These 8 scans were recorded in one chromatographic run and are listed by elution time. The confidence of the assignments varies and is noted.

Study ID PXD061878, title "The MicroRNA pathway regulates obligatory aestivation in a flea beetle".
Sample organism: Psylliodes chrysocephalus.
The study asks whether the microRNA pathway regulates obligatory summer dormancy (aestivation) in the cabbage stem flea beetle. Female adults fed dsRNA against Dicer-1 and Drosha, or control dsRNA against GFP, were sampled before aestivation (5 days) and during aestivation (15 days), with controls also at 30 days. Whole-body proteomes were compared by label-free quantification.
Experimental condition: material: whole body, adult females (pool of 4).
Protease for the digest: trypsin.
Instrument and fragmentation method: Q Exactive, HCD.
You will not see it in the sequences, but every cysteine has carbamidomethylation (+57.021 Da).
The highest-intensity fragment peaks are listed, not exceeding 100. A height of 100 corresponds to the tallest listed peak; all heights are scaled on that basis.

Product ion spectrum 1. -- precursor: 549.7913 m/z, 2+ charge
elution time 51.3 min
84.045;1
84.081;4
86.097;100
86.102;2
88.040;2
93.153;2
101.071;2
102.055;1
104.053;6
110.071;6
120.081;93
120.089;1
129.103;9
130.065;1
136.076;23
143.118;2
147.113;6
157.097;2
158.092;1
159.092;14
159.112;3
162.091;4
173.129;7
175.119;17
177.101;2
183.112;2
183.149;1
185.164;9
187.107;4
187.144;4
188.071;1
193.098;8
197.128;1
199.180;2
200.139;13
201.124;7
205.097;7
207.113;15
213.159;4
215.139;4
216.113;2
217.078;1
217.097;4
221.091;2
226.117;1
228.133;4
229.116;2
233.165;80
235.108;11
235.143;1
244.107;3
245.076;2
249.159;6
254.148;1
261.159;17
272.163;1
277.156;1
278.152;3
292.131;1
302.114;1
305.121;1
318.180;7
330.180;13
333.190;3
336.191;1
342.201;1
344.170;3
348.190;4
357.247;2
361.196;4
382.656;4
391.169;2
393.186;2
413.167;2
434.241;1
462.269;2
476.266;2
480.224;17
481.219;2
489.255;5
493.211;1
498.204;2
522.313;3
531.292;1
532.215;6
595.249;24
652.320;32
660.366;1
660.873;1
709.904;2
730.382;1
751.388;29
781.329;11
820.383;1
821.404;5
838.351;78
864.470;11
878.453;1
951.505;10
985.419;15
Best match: FSIVYQWR
Posterior probability: 0.99
Chemical formula: C54H75N13O12 | Intensity explained: 50% | Bonds covered: 7 of 7 | Protein match: Uncharacterized protein (PSYICH_LOCUS9629, A0A9P0CRR5) | Location: 60-67 | Measured neutral mass: 1097.568 Da | Order not shown by the fragments: none
Annotated peaks: [(175.12, "y1"), (361.20, "y2"), (489.26, "y3"), (652.32, "y4"), (751.39, "y5"), (864.47, "y6"), (951.51, "y7"), (235.11, "b2"), (348.19, "b3"), (158.09, "y1-NH3"), (344.17, "y2-NH3"), (217.10, "b2-H2O"), (330.18, "b3-H2O"), (207.11, "a2"), (173.13, "int(SI-CO)"), (183.11, "int(SI-H2O)"), (185.16, "int(IV-CO)"), (201.12, "int(SI)"), (213.16, "int(IV)"), (292.13, "int(YQ)"), (84.05, "Imm-Q-NH3"), (86.10, "Imm-L/I"), (101.07, "Imm-Q"), (120.08, "Imm-F"), (136.08, "Imm-Y"), (159.09, "Imm-W")]
Likely interfering peptide: LFGWDSSMR, charge 2, m/z 549.76; its peaks: b2 261.16, b3 318.18, y4 480.22, y5 595.25, y6 781.33, y7 838.35, y8 985.42

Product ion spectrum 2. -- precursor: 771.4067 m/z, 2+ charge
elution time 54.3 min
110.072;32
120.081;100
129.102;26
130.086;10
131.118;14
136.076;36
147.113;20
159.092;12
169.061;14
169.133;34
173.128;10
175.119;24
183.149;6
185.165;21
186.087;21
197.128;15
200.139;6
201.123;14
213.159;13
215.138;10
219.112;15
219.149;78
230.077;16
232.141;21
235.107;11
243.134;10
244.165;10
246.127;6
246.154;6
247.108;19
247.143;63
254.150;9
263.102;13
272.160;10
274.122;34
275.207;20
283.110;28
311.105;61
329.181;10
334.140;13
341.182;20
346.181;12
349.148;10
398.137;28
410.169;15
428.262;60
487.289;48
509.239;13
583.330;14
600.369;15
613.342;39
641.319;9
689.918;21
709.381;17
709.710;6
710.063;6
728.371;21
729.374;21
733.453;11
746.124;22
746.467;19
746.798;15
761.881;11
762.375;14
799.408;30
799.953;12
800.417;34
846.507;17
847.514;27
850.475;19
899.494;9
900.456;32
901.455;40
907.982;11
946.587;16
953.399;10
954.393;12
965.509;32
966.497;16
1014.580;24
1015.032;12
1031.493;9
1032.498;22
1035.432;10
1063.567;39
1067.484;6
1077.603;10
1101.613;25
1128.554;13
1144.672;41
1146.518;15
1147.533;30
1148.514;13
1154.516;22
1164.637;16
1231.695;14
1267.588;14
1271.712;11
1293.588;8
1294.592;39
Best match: M[Oxidation]YSPSQVGAFVLVK
Posterior probability: 0.90
Chemical formula: C71H112N16O20S | Intensity explained: 20% | Bonds covered: 4 of 13 | Protein match: Heat shock 70 kDa protein cognate 5 (PSYICH_LOCUS1423, A0A9P0G7L8) | Location: 166-179 | Measured neutral mass: 1540.799 Da | Order not shown by the fragments: M1-Y2, P4-V7, G8-V13
Annotated peaks: [(147.11, "y1"), (733.45, "y7"), (1144.67, "y11"), (1231.70, "y12"), (311.11, "b2"), (398.14, "b3"), (129.10, "y1-H2O"), (130.09, "y1-NH3"), (247.11, "b2-CH4SO"), (334.14, "b3-CH4SO"), (283.11, "a2"), (120.08, "Imm-F"), (136.08, "Imm-Y")]

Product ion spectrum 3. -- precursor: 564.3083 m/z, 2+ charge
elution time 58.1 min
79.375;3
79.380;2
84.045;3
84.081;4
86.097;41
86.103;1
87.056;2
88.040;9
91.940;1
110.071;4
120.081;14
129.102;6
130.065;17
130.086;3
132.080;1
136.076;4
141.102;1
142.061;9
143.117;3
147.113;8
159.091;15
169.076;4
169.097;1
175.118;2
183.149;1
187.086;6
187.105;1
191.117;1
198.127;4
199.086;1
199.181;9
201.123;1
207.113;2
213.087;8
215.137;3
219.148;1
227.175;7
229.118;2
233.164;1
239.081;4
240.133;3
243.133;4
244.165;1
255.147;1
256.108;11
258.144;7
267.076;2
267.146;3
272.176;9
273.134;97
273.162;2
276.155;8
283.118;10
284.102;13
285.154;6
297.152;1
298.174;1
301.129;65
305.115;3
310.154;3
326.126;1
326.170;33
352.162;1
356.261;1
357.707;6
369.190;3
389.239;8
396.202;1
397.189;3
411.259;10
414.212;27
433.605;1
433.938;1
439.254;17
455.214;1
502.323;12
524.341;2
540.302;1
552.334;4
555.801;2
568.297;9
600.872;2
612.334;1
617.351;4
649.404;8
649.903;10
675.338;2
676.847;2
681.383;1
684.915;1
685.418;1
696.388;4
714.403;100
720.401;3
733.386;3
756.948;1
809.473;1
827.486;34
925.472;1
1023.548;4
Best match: NWIPDEILK
Posterior probability: 0.50
Measured neutral mass: 1126.602 Da
Annotated peaks: [(147.11, "y1"), (502.32, "y4"), (617.35, "y5"), (714.40, "y6"), (357.71, "y6 2+"), (827.49, "y7"), (301.13, "b2"), (414.21, "b3"), (129.10, "y1-H2O"), (130.09, "y1-NH3"), (696.39, "y6-H2O"), (809.47, "y7-H2O"), (283.12, "b2-H2O"), (284.10, "b2-NH3"), (396.20, "b3-H2O"), (397.19, "b3-NH3"), (87.06, "a1"), (273.13, "a2"), (555.80, "precursor-NH3 2+"), (199.18, "int(IL-CO)"), (213.09, "int(PD)"), (215.14, "int(EI-CO)"), (227.18, "int(IL)"), (243.13, "int(EI)"), (326.17, "int(IPD)"), (455.21, "int(IPDE)"), (568.30, "int(PDEIL)"), (84.05, "Imm-E-H2O"), (84.08, "Imm-K-NH3"), (86.10, "Imm-L/I"), (88.04, "Imm-D"), (159.09, "Imm-W")]

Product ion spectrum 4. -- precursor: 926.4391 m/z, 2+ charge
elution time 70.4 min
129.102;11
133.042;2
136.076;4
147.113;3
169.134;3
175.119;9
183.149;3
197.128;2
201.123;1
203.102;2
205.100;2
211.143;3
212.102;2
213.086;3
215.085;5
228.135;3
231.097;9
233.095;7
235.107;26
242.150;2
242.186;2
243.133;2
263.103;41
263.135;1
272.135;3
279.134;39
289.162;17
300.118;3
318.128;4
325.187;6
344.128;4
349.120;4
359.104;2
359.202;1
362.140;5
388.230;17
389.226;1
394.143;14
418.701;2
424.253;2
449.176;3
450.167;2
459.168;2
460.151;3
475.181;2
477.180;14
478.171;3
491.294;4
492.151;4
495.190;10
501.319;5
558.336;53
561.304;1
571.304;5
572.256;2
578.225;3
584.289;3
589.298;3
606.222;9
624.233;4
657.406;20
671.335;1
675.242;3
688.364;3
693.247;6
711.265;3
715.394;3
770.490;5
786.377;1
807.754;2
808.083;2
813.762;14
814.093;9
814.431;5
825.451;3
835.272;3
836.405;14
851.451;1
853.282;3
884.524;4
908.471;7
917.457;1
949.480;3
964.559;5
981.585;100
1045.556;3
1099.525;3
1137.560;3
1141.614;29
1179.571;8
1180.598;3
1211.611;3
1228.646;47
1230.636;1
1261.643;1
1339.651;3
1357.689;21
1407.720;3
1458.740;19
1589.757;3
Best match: DFMTESCPNLVGLVNR
Posterior probability: 0.99
Chemical formula: C78H126N22O26S2 | Intensity explained: 70% | Bonds covered: 14 of 15 | Protein match: Failed axon connections (PSYICH_LOCUS10171, A0A9P0D4A9) | Location: 282-297 | Measured neutral mass: 1850.864 Da | Order not shown by the fragments: D1-F2
Annotated peaks: [(175.12, "y1"), (289.16, "y2"), (388.23, "y3"), (501.32, "y4"), (558.34, "y5"), (657.41, "y6"), (770.49, "y7"), (884.52, "y8"), (981.59, "y9"), (491.29, "y9 2+"), (1141.61, "y10"), (1228.65, "y11"), (1357.69, "y12"), (1458.74, "y13"), (263.10, "b2"), (394.14, "b3"), (495.19, "b4"), (624.23, "b5"), (711.27, "b6"), (272.14, "y2-NH3"), (964.56, "y9-NH3"), (1211.61, "y11-NH3"), (477.18, "b4-H2O"), (606.22, "b5-H2O"), (853.28, "b7-H2O"), (235.11, "a2"), (203.10, "int(TE-CO)"), (205.10, "int(MT-CO)"), (212.10, "int(PN)"), (213.09, "int(TE-H2O)"), (215.09, "int(MT-H2O)"), (228.14, "int(NL)"), (231.10, "int(TE)"), (233.10, "int(MT)"), (300.12, "int(TES-H2O)"), (318.13, "int(TES)"), (325.19, "int(PNL)"), (344.13, "int(MTE-H2O)"), (362.14, "int(MTE)"), (424.25, "int(PNLV)"), (459.17, "int(SCPN)"), (133.04, "Imm-C(cam)")]

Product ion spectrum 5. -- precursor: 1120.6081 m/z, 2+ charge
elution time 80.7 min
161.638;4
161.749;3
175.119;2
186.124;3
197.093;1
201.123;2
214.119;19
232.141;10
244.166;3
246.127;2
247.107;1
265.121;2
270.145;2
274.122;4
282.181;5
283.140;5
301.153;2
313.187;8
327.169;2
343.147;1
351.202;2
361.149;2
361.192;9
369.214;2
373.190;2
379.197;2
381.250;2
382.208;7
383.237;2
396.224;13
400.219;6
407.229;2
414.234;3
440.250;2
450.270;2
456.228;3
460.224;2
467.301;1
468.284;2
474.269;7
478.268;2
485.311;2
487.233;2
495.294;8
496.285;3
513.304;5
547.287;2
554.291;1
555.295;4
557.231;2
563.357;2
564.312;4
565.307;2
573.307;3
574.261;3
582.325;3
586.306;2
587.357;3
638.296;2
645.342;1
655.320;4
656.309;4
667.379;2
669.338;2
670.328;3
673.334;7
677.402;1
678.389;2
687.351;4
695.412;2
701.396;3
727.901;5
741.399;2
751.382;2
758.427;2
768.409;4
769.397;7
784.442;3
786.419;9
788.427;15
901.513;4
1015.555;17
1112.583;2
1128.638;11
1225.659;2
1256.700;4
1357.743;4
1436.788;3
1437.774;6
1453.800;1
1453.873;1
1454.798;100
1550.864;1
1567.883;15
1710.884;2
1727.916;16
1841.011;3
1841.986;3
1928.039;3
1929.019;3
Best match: VNVSLCLPTQINISNLIEGR
Posterior probability: 0.99
Chemical formula: C96H166N28O31S | Intensity explained: 74% | Bonds covered: 17 of 19 | Protein match: non-specific serine/threonine protein kinase (PSYICH_LOCUS4557, A0A9P0CR31) | Location: 7549-7568 | Measured neutral mass: 2239.202 Da | Order not shown by the fragments: V1-N2, I17-E18
Annotated peaks: [(175.12, "y1"), (232.14, "y2"), (474.27, "y4"), (587.36, "y5"), (701.40, "y6"), (788.43, "y7"), (901.51, "y8"), (1015.56, "y9"), (1128.64, "y10"), (1256.70, "y11"), (1357.74, "y12"), (1454.80, "y13"), (727.90, "y13 2+"), (1567.88, "y14"), (784.44, "y14 2+"), (1727.92, "y15"), (1841.01, "y16"), (1928.04, "y17"), (214.12, "b2"), (313.19, "b3"), (400.22, "b4"), (513.30, "b5"), (673.33, "b6"), (786.42, "b7"), (1112.58, "b10"), (1225.66, "b11"), (1436.79, "y13-H2O"), (1437.77, "y13-NH3"), (1550.86, "y14-NH3"), (1710.88, "y15-NH3"), (197.09, "b2-NH3"), (382.21, "b4-H2O"), (495.29, "b5-H2O"), (655.32, "b6-H2O"), (656.31, "b6-NH3"), (768.41, "b7-H2O"), (769.40, "b7-NH3"), (186.12, "a2"), (485.31, "a5"), (645.34, "a6"), (758.43, "a7"), (201.12, "int(SL)"), (246.13, "int(LC-CO)"), (274.12, "int(LC)"), (283.14, "int(NVS-H2O)"), (301.15, "int(NVS)"), (327.17, "int(PTQ)"), (414.23, "int(NVSL)"), (440.25, "int(LPTQ)"), (460.22, "int(VSLC)"), (554.29, "int(PTQIN)"), (667.38, "int(PTQINI)")]

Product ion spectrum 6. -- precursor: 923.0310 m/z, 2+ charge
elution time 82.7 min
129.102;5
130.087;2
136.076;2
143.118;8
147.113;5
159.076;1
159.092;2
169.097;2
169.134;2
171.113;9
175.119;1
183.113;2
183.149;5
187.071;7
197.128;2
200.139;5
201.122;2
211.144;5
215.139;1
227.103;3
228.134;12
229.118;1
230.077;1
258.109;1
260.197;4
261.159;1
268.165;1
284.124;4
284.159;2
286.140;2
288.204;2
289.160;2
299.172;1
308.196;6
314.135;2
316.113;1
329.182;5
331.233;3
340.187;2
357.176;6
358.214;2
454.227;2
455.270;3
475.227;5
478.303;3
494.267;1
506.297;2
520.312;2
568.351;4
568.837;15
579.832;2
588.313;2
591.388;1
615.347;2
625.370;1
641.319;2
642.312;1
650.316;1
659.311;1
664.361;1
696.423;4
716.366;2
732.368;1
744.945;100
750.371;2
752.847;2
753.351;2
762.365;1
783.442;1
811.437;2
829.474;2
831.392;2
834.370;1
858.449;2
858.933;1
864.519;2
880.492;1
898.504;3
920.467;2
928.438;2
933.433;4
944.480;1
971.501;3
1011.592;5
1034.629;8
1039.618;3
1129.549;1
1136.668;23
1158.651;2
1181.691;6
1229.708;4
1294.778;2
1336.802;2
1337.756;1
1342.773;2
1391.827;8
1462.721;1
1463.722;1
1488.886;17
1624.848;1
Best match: AVGEPPLFLGSSVLFAIK
Posterior probability: 0.99
Chemical formula: C89H141N19O23 | Intensity explained: 63% | Bonds covered: 13 of 17 | Measured neutral mass: 1844.047 Da | Order not shown by the fragments: A1-V2, L9-G10, S11-V13
Annotated peaks: [(147.11, "y1"), (260.20, "y2"), (331.23, "y3"), (478.30, "y4"), (591.39, "y5"), (864.52, "y8"), (1034.63, "y10"), (1181.69, "y11"), (1294.78, "y12"), (1391.83, "y13"), (696.42, "y13 2+"), (1488.89, "y14"), (744.95, "y14 2+"), (171.11, "b2"), (228.13, "b3"), (357.18, "b4"), (454.23, "b5"), (664.36, "b7"), (811.44, "b8"), (129.10, "y1-H2O"), (130.09, "y1-NH3"), (143.12, "a2"), (200.14, "a3"), (329.18, "a4"), (783.44, "a8"), (159.08, "int(GE-CO)"), (183.15, "int(PL-CO)"), (187.07, "int(GE)"), (211.14, "int(PL)"), (227.10, "int(EP)"), (261.16, "int(LF)"), (284.12, "int(GEP)"), (286.14, "int(VGE)"), (308.20, "int(PPL)"), (358.21, "int(PLF)"), (568.35, "int(PPLFL)"), (615.35, "int(PLFLGS)"), (625.37, "int(PPLFLG)")]

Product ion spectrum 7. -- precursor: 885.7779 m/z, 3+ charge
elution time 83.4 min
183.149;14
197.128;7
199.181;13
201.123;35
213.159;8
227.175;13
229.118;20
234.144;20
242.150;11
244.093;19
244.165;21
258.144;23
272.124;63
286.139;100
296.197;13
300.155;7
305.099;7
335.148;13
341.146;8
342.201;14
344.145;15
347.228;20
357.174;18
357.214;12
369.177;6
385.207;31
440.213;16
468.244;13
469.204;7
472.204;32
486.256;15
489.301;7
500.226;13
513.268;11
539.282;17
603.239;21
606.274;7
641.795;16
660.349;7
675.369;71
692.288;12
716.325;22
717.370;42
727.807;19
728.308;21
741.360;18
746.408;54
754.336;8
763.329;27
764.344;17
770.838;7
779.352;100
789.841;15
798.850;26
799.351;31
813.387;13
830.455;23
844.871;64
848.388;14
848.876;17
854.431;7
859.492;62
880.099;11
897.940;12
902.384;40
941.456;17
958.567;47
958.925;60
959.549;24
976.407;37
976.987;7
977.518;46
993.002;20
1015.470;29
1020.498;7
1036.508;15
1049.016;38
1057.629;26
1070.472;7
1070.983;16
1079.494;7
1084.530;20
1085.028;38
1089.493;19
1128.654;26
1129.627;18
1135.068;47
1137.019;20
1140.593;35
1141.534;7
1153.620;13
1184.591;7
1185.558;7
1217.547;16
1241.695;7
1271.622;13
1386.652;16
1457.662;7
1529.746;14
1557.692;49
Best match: none found
Measured neutral mass: 2654.312 Da

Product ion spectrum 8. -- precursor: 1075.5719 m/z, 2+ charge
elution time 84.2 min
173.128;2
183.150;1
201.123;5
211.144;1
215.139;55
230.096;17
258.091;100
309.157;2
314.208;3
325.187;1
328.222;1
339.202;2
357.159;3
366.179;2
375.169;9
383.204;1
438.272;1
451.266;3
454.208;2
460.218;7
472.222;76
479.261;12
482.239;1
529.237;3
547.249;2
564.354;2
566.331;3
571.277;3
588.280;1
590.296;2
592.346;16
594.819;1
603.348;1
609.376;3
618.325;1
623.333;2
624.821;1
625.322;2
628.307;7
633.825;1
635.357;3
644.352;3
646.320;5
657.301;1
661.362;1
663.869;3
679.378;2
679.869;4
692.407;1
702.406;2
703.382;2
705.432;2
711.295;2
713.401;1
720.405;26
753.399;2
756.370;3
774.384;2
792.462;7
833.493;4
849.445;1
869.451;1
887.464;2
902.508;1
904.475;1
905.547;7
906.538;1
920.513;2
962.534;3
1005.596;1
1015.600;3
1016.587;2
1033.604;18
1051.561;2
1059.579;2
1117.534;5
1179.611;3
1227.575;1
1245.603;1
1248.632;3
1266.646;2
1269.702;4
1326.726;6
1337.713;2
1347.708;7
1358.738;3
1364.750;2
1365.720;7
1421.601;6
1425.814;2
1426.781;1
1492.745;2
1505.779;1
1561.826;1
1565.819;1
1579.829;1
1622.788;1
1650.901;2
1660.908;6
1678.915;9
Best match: SLLPGPGGIIQPSFQSVPCPV
Posterior probability: 0.99
Chemical formula: C98H156N24O28S | Intensity explained: 46% | Bonds covered: 10 of 20 | Protein match: Glutamate synthase [NADH] (PSYICH_LOCUS5645, A0A9P0GCQ0) | Location: 2018-2038 | Measured neutral mass: 2149.129 Da | Order not shown by the fragments: S1-L2, P4-G8, P12-F14, Q15-V17, P20-V21
Annotated peaks: [(215.14, "y2"), (375.17, "y3"), (472.22, "y4"), (1117.53, "y10"), (1245.60, "y11"), (201.12, "b2"), (314.21, "b3"), (679.38, "b8"), (792.46, "b9"), (905.55, "b10"), (1033.60, "b11"), (1364.75, "b14"), (1678.92, "b17"), (357.16, "y3-H2O"), (454.21, "y4-H2O"), (1227.58, "y11-H2O"), (661.36, "b8-H2O"), (1015.60, "b11-H2O"), (1016.59, "b11-NH3"), (1561.83, "b16-H2O"), (1660.91, "b17-H2O"), (173.13, "a2"), (309.16, "int(PGPG)"), (325.19, "int(PGGI)"), (339.20, "int(IQP)"), (366.18, "int(PGPGG)"), (438.27, "int(PGGII)"), (460.22, "int(QPSF)"), (479.26, "int(PGPGGI)"), (547.25, "int(PSFQS)"), (566.33, "int(PGGIIQ)"), (646.32, "int(PSFQSV)")]